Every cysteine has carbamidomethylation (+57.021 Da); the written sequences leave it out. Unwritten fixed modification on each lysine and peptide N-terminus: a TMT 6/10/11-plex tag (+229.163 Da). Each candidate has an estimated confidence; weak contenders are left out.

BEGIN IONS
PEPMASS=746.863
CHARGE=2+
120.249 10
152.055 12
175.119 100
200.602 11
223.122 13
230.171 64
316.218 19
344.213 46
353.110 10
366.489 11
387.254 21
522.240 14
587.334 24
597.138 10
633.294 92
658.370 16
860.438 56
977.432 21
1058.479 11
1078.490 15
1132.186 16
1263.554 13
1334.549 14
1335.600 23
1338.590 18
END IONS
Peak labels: 175.119 = y1, 633.294 = y6, 230.171 = whole tag, 860.438 = b7, 344.213 = b1, 587.334 = b4, 387.254 = a2, 977.432 = y10, 316.218 = a1, 658.370 = b5, 1078.490 = y11
Putative IDs:
1. NATAASDANTGDR (0.99)
Modified residues: only the fixed ones; Molecular formula: C55[13C]4H98N19[15N]O25; Theoretical neutral mass: 1491.7117 Da; Backbone bonds with an ion: 7 of 12; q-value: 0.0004; Protein's organism: Homo sapiens; Neutral mass: 1491.711 Da; Cleavage: one end was not made by the enzyme; Order taken from the database: S6-D7, A8-D12

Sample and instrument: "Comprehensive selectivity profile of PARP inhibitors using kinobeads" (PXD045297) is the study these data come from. Sample from Homo sapiens. The enzyme used for digestion was trypsin.